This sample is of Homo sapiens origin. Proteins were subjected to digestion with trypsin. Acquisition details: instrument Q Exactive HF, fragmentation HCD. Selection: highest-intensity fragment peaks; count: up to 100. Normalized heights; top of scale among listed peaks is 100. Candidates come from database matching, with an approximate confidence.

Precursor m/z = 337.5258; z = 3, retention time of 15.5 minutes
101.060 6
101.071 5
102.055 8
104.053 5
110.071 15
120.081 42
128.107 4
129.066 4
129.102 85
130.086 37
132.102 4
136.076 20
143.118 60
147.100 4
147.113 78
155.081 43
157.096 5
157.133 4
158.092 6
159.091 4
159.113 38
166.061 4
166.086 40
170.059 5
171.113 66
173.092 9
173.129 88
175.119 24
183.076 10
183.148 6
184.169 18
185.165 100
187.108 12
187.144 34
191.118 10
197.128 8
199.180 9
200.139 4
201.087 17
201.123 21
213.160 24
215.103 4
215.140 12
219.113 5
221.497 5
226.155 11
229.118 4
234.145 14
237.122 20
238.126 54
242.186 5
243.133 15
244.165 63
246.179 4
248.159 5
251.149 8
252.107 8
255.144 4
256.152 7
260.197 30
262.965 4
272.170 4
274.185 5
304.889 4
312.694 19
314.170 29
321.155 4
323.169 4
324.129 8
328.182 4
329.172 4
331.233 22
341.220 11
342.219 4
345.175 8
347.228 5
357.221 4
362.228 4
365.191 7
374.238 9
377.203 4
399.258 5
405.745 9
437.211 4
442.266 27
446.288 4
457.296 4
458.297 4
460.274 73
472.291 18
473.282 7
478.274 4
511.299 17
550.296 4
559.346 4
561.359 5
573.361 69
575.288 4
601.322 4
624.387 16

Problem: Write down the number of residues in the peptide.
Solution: 9 amino acid residues.

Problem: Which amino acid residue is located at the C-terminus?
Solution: Lysine (K)

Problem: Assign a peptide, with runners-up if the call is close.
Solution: EASVLHNLK - 99%

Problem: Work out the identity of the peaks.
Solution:
| m/z | ion |
|---|---|
| 102.055 | a1 |
| 110.071 | imm. H |
| 129.102 | y1-H2O |
| 130.086 | y1-NH3 |
| 147.113 | y1 |
| 173.092 | a2 |
| 183.076 | b2-H2O |
| 201.087 | b2 |
| 242.186 | y2-H2O |
| 256.152 | y4++ |
| 260.197 | y2 |
| 312.694 | y5++ |
| 362.228 | y6++ |
| 374.238 | y3 |
| 405.745 | y7++ |
| 511.299 | y4 |
| 624.387 | y5 |

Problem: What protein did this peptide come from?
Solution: Myosin-10 (MYH10, P35580), residues 98 to 106; the same sequence is also encoded elsewhere (other genes: 1).

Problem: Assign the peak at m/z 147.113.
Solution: The identity of the m/z 147.113 peak is y1: the last residue (K), charge 1+.

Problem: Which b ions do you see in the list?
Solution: b2.